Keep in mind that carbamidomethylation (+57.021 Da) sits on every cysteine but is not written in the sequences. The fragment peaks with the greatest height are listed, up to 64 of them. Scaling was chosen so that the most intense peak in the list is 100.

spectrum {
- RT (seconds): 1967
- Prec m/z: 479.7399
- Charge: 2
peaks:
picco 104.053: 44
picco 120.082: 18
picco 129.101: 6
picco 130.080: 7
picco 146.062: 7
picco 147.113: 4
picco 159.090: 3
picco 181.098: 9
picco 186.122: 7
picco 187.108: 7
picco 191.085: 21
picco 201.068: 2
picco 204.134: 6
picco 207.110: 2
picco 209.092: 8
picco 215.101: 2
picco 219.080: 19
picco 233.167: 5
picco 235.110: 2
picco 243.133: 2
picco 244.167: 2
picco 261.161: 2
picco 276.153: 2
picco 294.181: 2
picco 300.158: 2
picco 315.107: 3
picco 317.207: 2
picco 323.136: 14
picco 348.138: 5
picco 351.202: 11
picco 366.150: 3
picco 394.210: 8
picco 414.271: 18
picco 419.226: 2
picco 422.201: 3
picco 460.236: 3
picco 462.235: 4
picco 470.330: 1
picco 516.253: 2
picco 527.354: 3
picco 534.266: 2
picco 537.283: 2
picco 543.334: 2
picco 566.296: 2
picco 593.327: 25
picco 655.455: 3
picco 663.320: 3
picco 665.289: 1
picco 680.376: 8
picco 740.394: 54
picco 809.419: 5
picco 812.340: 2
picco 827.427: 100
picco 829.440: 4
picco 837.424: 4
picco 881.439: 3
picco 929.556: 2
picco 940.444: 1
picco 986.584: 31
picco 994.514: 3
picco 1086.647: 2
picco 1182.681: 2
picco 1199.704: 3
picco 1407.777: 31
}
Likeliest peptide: MSFIEGFK (firm, 99%)
Monoisotopic mass: 957.4630 Da
Error: +2.4 ppm
Intensity explained: 58%
From protein: soluble epoxide hydrolase (E5676_scaffold655G001190, A0A5A7TNE2)
Stretches of unproven order: I4-E5
Explained peaks:
ion	m/z
y1	147.113
y2	294.181
y3	351.202
y5	593.327
y6	740.394
y7	827.427
b2	219.080
b3	366.150
b6	665.289
y1-H2O	129.101
y4-H2O	462.235
y7-H2O	809.419
b2-H2O	201.068
b3-H2O	348.138
a2	191.085
int(IE)	243.133
int(FI)	261.161
imm M	104.053
imm F	120.082

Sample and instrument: The sample is from Cucumis melo var. momordica. The sample: material: phloem sap extracellular vesicles. Proteins were proteolysed with trypsin. Spectrometer: TripleTOF 5600.